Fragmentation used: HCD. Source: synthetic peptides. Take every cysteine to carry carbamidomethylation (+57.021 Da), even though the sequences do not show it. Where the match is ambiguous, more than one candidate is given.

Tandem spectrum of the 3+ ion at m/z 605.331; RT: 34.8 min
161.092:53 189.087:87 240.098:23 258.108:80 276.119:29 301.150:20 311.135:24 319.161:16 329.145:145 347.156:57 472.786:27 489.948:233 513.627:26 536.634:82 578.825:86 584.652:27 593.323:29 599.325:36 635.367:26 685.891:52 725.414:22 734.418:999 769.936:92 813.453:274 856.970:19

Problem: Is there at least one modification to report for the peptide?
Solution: No modification to report.

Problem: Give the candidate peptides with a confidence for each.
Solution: TSSAPTLPDVTIRNVSR
ID confidence: near certain, 99%

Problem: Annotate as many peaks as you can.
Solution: y13++ (734.42), y15++ (813.45), b4-H2O (329.15), y14++ (769.94), b2 (189.09), y10++ (578.83), b3-H2O (258.11), b4 (347.16), a2 (161.09), y12++ (685.89), precursor-H2O+++ (599.33), b3 (276.12), y8++ (472.79), y11++ (635.37), y14+++ (513.63), y13-H2O++ (725.41), internal NVS (301.15), y16++ (856.97), a4 (319.16)